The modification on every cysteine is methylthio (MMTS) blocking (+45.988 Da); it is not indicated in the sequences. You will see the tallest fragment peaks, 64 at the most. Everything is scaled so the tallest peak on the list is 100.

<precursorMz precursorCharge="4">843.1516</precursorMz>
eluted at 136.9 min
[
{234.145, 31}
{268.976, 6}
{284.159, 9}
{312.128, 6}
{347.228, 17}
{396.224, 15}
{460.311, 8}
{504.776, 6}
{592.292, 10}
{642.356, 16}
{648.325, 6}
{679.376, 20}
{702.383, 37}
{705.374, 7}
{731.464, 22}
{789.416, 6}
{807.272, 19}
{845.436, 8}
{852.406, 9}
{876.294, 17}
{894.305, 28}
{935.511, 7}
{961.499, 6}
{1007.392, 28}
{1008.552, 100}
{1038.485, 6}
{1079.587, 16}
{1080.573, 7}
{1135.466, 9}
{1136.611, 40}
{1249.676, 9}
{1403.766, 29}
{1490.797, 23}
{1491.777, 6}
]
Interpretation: REAEGCDSLQGFQITHSLGGGTGSGM[Oxidation]GTLLISK
Chance of being right: 0.90
Next best: none in contention
PTMs: oxidation on M26
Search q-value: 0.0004
Protein match: Tubulin beta chain (TUB2, P02557)
Position in protein: 122-154
Taxon: Saccharomyces cerevisiae
Neutral mass: 3368.577 Da
Stretches of unproven order: R1-D7, G11-T22, G23-S24, G25-M26, G27-L29, S32-K33
Ions assigned: 234.145 -> y2, 1007.392 -> b9, 894.305 -> b8, 731.464 -> y7, 807.272 -> b7, 876.294 -> b8-H2O, 347.228 -> y3, 1079.587 -> y11, 1135.466 -> b10, 460.311 -> y4, 935.511 -> y9, 1080.573 -> y22-H2O²⁺

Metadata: This sample is of Saccharomyces cerevisiae origin. Conditions of this sample: material: whole cell lysate, affinity pulldown eluate; medium: YPD; time: mid-exponential phase. Peptides were produced with trypsin as the protease. These spectra were measured on Q Exactive.